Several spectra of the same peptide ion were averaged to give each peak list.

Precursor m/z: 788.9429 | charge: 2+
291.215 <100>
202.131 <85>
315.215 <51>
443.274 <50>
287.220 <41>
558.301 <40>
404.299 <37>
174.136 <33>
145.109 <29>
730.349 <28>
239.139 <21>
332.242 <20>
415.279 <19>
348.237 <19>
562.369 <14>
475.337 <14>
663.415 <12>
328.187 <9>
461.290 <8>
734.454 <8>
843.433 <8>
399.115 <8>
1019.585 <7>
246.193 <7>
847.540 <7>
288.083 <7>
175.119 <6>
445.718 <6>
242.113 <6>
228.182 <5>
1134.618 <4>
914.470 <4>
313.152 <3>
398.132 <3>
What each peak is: y1 291.22, y2 404.30, y3 475.34, y4 562.37, y5 663.42, y6 734.45, y7 847.54, y9 1019.59, y10 1134.62, b1 202.13, b2 315.22, b3 443.27, b4 558.30, b6 730.35, b7 843.43, b8 914.47, a1 174.14, a2 287.22, a3 415.28, internal N[Deamidated]GD 288.08, intact tag 145.11
Peptide call: [iTRAQ4plex]-GLQN[Deamidated]GDIATSAIK[iTRAQ4plex]
Confidence in the match: confident
Modifications: an iTRAQ 4-plex tag on the N-terminus, deamidation on N4 and an iTRAQ 4-plex tag on K13 | Formula: C62[13C]6H117N17[15N]2O23 | Calculated mass: 1575.8712 Da | Explained intensity: 83% | Protein: Ferredoxin-dependent glutamate synthase 1, chloroplastic/mitochondrial (GLU1, Q9ZNZ7) | Order not fixed by the main ion series: G5-D6

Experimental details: The origin of the sample is Arabidopsis thaliana. Peptides were fragmented with HCD.